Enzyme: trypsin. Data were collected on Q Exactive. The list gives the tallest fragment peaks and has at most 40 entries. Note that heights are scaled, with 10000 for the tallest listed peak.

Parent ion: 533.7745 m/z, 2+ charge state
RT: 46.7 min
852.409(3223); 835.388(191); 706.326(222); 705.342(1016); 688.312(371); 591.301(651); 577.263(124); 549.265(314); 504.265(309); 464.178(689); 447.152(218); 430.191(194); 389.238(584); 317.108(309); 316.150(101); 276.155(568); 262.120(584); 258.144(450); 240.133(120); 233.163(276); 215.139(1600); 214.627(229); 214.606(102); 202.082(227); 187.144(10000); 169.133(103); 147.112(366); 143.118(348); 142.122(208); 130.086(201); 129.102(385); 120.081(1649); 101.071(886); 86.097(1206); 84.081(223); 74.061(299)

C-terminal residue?
The residue is lysine (K).

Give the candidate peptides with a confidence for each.
TLFNSDIEK
Confidence in the match: almost certain, 99%

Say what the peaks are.
- a1, 74.061
- K-NH3 immonium, 84.081
- L/I immonium, 86.097
- F immonium, 120.081
- y1-H2O, 129.102
- y1-NH3, 130.086
- y1, 147.112
- a2, 187.144
- int NS, 202.082
- b2, 215.139
- y2-H2O, 258.144
- int FN, 262.120
- y2, 276.155
- int SDI, 316.150
- int NSD, 317.108
- y3, 389.238
- int NSDI, 430.191
- int FNSD, 464.178
- y4, 504.265
- y5, 591.301
- y6-NH3, 688.312
- y6, 705.342
- y7-NH3, 835.388
- y7, 852.409

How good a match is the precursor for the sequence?
Against the calculated m/z of 533.7744, the error is +0.2 ppm.

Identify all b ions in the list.
b2.

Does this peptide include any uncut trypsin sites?
None were missed.

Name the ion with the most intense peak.
m/z 187.144 = a2; the first 2 residues (TL), charge 1+, minus CO.